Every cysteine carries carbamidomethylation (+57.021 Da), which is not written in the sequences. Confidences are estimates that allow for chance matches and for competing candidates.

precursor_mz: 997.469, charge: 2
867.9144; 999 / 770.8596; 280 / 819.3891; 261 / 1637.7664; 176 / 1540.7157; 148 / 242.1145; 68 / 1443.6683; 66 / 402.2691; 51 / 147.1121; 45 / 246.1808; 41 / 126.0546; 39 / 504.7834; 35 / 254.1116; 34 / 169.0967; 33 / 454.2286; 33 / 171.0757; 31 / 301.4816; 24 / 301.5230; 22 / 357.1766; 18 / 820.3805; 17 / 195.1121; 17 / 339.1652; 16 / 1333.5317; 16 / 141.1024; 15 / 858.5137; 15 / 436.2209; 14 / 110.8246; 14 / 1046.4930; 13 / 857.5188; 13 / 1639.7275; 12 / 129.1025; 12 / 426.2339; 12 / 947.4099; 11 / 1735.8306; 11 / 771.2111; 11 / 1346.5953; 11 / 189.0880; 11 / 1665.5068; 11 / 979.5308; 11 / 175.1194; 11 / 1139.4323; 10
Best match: TSAPPPPGN[Deamidated]EEEAAENGVVK
Probability: 60%
Not ruled out: TSAPPPPGNEEEAAEN[Deamidated]GVVK - 30%
Localization is not certain.
Fragment matches (best match):
129.1025  y(1)-H2O
141.1024  int. AP-CO
147.1121  y(1)
169.0967  int. AP
171.0757  b(2)-H2O
189.0880  b(2)
195.1121  int. PP
242.1145  b(3)-H2O
246.1808  y(2)
339.1652  b(4)-H2O
357.1766  b(4)
402.2691  y(4)
426.2339  a(5)
436.2209  b(5)-H2O
454.2286  b(5)
770.8596  y(15)++
819.3891  y(16)++
820.3805  b(9)
867.9144  y(17)++
1346.5953  y(13)
1443.6683  y(14)
1540.7157  y(15)
1637.7664  y(16)

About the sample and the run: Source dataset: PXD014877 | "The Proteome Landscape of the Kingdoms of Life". Sample details: organism: Gallus gallus; fraction: high-pH fraction 7. The digestion used trypsin. Instrument and fragmentation method: Q Exactive, HCD.